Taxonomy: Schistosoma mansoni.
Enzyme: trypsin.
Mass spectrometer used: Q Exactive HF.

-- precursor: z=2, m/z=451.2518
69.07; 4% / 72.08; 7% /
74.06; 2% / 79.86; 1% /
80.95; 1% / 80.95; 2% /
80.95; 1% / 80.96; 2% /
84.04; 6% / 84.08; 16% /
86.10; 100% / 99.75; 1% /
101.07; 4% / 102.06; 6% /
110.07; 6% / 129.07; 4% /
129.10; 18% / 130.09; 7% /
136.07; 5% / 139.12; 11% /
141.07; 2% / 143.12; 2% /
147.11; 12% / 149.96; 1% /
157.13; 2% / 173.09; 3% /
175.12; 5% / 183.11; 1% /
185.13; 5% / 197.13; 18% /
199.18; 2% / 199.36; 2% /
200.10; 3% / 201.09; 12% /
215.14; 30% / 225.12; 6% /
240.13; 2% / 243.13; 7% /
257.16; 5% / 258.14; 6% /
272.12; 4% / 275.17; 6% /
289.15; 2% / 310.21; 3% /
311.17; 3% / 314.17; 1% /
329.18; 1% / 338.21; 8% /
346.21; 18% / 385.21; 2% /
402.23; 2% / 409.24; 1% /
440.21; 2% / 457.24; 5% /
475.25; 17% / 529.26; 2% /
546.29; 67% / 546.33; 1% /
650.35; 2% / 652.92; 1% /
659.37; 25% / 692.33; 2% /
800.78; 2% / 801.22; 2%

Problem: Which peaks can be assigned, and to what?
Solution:
mz,ion
147.11,y1
275.17,y2
346.21,y3
475.25,y4
546.29,y5
659.37,y6
243.13,b2
129.10,y1-H2O
130.09,y1-NH3
257.16,y2-H2O
258.14,y2-NH3
329.18,y3-NH3
457.24,y4-H2O
529.26,y5-NH3
225.12,b2-H2O
338.21,b3-H2O
409.24,b4-H2O
102.06,a1
215.14,a2
157.13,int(IA-CO)
173.09,int(AE-CO)
185.13,int(IA)
200.10,int(AQ)
201.09,int(AE)
272.12,int(AEA)
314.17,int(IAE)
385.21,int(IAEA)
84.04,Imm-E-H2O
84.08,Imm-K-NH3
86.10,Imm-L/I
101.07,Imm-Q

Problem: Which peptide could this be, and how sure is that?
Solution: ELIAEAQK, 0.99

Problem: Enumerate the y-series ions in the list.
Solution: y1, y2, y3, y4, y5 and y6.

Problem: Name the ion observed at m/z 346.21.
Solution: m/z 346.21 is assigned as y3, that is, the last 3 residues (AQK), charge 1+.

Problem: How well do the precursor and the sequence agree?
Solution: The computed m/z is 451.2531; the error is therefore -2.9 ppm.

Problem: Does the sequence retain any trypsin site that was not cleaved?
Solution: None present.